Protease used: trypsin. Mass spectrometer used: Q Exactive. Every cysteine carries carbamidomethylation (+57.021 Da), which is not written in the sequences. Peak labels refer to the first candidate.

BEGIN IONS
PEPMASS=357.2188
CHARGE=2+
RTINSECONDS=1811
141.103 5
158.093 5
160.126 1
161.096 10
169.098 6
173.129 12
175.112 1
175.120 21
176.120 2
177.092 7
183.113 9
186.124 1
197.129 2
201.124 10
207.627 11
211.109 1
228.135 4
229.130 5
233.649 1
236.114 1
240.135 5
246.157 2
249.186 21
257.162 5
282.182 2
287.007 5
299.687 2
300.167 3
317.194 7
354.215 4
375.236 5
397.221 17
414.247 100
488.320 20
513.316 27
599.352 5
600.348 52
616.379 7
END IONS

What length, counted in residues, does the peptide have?
Number of residues: 7.

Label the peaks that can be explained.
y1 +R (175.12), y2 +A (246.16), y3 +A (317.19), y4 +P (414.25), y4²⁺ (207.63), y5 +V (513.32), y5²⁺ (257.16), y6 +S (600.35), b2 +IS (201.12), y1-NH3 (158.09), y2-NH3 (229.13), y3-NH3 (300.17), y4-NH3 (397.22), b2-H2O (183.11), b3-H2O (282.18), a2 (173.13), int. PA-CO (141.10), int. PA (169.10), int. VP (197.13), int. PAA (240.14)

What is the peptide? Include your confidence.
ISVPAAR
Estimated probability: 99%
Could also be: none found

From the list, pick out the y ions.
y1, y2, y3, y4, y5 and y6.

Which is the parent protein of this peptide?
Synaptopodin 2-like protein (Synpo2l, Q8BWB1), residues 611 to 617.